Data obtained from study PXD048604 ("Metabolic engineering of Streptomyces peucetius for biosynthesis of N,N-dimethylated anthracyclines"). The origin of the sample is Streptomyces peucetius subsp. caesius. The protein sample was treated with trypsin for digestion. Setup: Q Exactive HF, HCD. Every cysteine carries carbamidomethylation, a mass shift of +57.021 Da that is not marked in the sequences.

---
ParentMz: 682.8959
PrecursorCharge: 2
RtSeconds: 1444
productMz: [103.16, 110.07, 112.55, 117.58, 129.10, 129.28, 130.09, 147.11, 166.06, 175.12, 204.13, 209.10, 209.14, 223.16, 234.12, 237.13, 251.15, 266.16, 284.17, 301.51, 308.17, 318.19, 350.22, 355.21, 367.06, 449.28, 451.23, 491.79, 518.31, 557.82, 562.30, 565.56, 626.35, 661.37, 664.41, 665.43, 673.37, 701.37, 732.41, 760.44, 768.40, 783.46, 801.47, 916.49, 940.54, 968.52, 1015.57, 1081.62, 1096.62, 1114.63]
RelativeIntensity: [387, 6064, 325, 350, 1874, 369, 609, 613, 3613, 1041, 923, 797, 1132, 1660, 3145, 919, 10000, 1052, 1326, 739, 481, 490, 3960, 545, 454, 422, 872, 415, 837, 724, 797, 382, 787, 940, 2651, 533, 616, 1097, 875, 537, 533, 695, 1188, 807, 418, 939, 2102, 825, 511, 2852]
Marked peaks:
110.07,H immonium
129.10,y1-H2O
130.09,y1-NH3
147.11,y1
209.10,int AH
209.14,int HV-CO
223.16,a2
237.13,int HV
251.15,b2
266.16,y2-H2O
284.17,y2
308.17,int VAH
350.22,b3
355.21,y3
449.28,b4
451.23,int HVVD
518.31,int PLVAH
557.82,y10(2+)
626.35,y11(2+)
664.41,y6
701.37,b6
801.47,y7
916.49,y8
1015.57,y9
1081.62,b10
1096.62,y10-H2O
1114.63,y10
Potential peptides:
* IHVVDHPLVAHK, moderate, 70%
* LHVVDHPLVAHK, very low, 25%
The I/L forms fit the peaks equally well.
Precursor neutral mass: 1363.777 Da